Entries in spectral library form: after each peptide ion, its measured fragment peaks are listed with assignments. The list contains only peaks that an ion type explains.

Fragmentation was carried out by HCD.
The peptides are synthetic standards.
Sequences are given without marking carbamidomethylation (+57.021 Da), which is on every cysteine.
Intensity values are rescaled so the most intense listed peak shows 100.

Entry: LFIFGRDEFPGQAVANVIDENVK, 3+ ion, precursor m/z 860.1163
120.081; 55 [F immonium]
129.102; 13 [y1-H2O]
130.087; 7 [y1-NH3]
143.118; 11 [int AV-CO]
147.113; 17 [y1]
155.082; 12 [int PG]
171.113; 10 [int AV]
186.088; 20 [int GQ]
186.124; 19 [int NV-CO]
214.119; 13 [int NV]
233.165; 93 [a2]
244.093; 9 [int EN]
245.076; 9 [int DE]
246.181; 11 [y2]
261.160; 84 [b2]
283.140; 82 [int PGQ]
285.156; 30 [int VAN]
343.199; 11 [y3-NH3]
354.178; 40 [int PGQA]
359.120; 21 [int DEN]
360.225; 29 [y3]
374.244; 14 [b3]
453.245; 9 [int PGQAV]
458.190; 14 [int DENV]
471.257; 15 [y4-H2O]
489.268; 33 [y4]
604.294; 49 [y5]
717.379; 63 [y6]
739.874; 17 [b13++]
816.446; 19 [y7]
849.465; 14 [b7]
913.461; 7 [y8-NH3]
930.489; 35 [y8]
950.511; 25 [a8]
978.506; 67 [b8]
984.494; 8 [y9-NH3]
1001.526; 51 [y9]
1097.578; 35 [a9]
1100.594; 19 [y10]
1125.573; 100 [b9]
1171.634; 13 [y11]
1279.651; 20 [b11]
1407.719; 9 [b12]
Posterior probability: 0.99

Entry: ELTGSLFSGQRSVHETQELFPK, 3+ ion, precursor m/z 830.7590
110.071; 12 [H immonium]
120.081; 33 [F immonium]
129.103; 39 [y1-H2O]
147.113; 21 [y1]
215.139; 92 [a2]
225.124; 9 [b2-H2O]
226.154; 22 [y2-H2O]
243.133; 19 [b2]
244.165; 100 [y2]
326.171; 11 [b3-H2O]
381.213; 17 [y6++]
391.234; 22 [y3]
470.228; 9 [b5-H2O]
564.786; 8 [y9++]
741.368; 10 [b14-H2O++]
750.371; 30 [b14++]
865.430; 9 [b16++]
871.955; 13 [y15++]
920.458; 9 [b17-H2O++]
929.459; 26 [b17++]
945.480; 30 [y16++]
984.983; 9 [b18-H2O++]
985.469; 15 [b18-NH3++]
993.984; 13 [b18++]
1002.014; 12 [y17++]
1002.510; 18 [y17++ M+1]
1041.510; 9 [b19-H2O++]
1045.543; 12 [y18++]
1074.039; 23 [y19++]
1115.547; 10 [b20-NH3++]
1116.065; 9 [y20-NH3++]
1124.572; 43 [y20++]
Posterior probability: 0.99

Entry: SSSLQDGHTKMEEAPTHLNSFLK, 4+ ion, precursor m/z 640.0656
110.071; 51 [H immonium]
120.081; 55 [F immonium]
129.102; 100 [y1-H2O]
130.086; 29 [y1-NH3]
147.077; 82 [a2]
147.113; 68 [y1]
157.061; 25 [b2-H2O]
173.128; 91 [int SL-CO]
175.072; 59 [b2]
201.123; 36 [int SL]
242.150; 19 [int LQ]
244.093; 71 [b3-H2O]
260.198; 19 [y2]
429.749; 30 [y7++]
528.797; 72 [y9++]
564.325; 51 [y10++]
608.338; 27 [y5]
628.320; 20 [y16+++]
647.327; 28 [y17+++]
685.667; 45 [y18+++]
721.416; 36 [y6]
728.361; 76 [y19+++]
766.048; 53 [y20+++]
795.070; 74 [y21+++]
824.076; 28 [y22+++]
858.474; 30 [y7]
873.448; 19 [y15++]
1027.992; 27 [y18++]
1056.597; 46 [y9]
Posterior probability: 0.99